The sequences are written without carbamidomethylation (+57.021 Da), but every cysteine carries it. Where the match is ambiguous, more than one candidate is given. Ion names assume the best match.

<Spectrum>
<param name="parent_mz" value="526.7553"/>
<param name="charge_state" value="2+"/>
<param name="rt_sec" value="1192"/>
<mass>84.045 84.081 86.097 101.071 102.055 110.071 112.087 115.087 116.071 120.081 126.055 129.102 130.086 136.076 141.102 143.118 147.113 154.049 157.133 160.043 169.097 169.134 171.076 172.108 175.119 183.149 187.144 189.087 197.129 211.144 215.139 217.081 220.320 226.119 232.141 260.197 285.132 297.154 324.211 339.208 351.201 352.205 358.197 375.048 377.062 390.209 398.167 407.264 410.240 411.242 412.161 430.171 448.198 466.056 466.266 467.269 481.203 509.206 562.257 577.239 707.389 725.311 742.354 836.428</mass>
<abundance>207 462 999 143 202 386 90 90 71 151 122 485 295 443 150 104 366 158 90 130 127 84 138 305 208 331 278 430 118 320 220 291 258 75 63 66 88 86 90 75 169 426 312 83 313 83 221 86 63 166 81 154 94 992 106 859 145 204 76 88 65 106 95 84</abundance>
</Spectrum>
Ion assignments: imm(E-H2O) = 84.045; imm(K-NH3) = 84.081; imm(L/I) = 86.097; imm(E) = 102.055; imm(H) = 110.071; imm(F) = 120.081; y1-H2O = 129.102; y1-NH3 = 130.086; imm(Y) = 136.076; y1 = 147.113; a2 = 189.087; b2 = 217.081; y2 = 260.197; y3 = 407.264; internal EYH-H2O = 412.161; internal EYH = 430.171; internal YHF = 448.198; internal EYHF = 577.239; y5 = 707.389; y6 = 836.428
Matches: {"SEEYHFIK": "99%"}
Chemical formula: C49H69N11O15
Monoisotopic mass: 1051.4975 Da
Precursor error: -1.3 ppm
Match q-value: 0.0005
Protein match: ethanolamine kinase (PF3D7_1124600, Q8IIB7)

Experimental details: The sample was obtained from Plasmodium falciparum D10. Sample details: strain: D10; material: asexual erythrocytic stage parasites (saponin-isolated); treatment: anti-HA immunoprecipitation; medium: RPMI1640-albumax in human erythrocytes; time: asynchronous culture; extract: anti-HA immunoprecipitate, in-gel trypsin digest. For digestion, trypsin was used. The spectra come from Q Exactive HF, and fragmentation was by HCD.